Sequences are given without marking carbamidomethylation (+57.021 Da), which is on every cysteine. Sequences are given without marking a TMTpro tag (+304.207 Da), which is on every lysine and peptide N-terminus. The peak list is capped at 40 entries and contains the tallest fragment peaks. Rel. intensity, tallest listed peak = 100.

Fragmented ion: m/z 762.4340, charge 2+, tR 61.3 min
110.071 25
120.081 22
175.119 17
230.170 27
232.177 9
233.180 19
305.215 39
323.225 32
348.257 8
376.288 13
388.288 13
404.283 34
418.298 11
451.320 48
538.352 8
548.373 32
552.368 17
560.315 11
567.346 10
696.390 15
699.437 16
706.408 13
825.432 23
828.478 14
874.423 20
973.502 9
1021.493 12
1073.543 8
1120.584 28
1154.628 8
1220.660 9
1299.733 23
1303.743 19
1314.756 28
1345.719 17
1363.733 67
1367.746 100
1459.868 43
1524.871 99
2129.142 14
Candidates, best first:
1. VYEEFTK - 99%
Mods: only the fixed ones; Molecular formula: C59[13C]14H112N10[15N]4O20; Mass error: +0.4 ppm; Cleavages seen: 6 of 6; Source protein: Integrator complex subunit 4 (Ints4, A0ABK0M8R3); Taxon: Rattus norvegicus; Precursor neutral mass: 1522.853 Da; Order not fixed by the main ion series: none
Peak labels: y1 = 451.320; intact tag = 305.215; b1 = 404.283; y6 = 1120.584; b4 = 825.432; imm F = 120.081; y2 = 552.368; y3 = 699.437; b3 = 696.390; y4 = 828.478; a1 = 376.288; b2 = 567.346; b6 = 1073.543

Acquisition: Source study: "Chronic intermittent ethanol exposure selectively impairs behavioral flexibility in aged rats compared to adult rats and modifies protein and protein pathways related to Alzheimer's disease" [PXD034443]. Species of origin: Rattus norvegicus. Experimental condition: material: hippocampus; time: aged (70 weeks old at start); tmt mix: ethanol gavage and water gavage rats; fraction: 1. Proteins were cut into peptides with trypsin. Acquisition instrument: Q Exactive HF.